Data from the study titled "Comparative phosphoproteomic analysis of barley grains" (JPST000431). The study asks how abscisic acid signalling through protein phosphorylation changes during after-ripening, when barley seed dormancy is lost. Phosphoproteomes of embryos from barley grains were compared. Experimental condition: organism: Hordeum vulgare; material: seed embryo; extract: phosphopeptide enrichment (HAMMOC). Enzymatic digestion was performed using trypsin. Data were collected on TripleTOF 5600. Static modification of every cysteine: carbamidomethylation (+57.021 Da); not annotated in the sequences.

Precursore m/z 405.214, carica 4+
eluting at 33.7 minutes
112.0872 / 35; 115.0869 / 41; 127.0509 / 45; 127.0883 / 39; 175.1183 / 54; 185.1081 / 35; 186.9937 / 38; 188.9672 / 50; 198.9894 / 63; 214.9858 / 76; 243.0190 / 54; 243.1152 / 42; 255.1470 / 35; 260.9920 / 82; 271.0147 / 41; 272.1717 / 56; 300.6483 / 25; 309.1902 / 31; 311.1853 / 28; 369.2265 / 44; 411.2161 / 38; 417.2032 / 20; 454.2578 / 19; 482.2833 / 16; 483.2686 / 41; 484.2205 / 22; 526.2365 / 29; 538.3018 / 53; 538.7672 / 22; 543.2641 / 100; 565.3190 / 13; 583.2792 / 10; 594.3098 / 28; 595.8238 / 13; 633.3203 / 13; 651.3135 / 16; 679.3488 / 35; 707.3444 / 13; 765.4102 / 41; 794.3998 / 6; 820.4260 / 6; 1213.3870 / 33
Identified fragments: 112.0872: imm R-NH3, 175.1183: y1, 255.1470: y2-NH3, 272.1717: y2, 300.6483: b5²⁺, 311.1853: int. GPR, 369.2265: y3, 411.2161: b3-NH3, 417.2032: b12³⁺, 483.2686: y5, 526.2365: b4-NH3, 538.3018: y11²⁺, 543.2641: b4, 594.3098: y6-NH3, 651.3135: y7-NH3, 765.4102: y8
Top candidate: RRDDGPRPGQGGPPR (0.99)
Monoisotopic mass: 1616.8244 Da; Backbone bonds with an ion: 7 of 14; Neutral mass: 1616.827 Da; Residues the ladder does not order: R1-D4, P6-R7, P8-Q10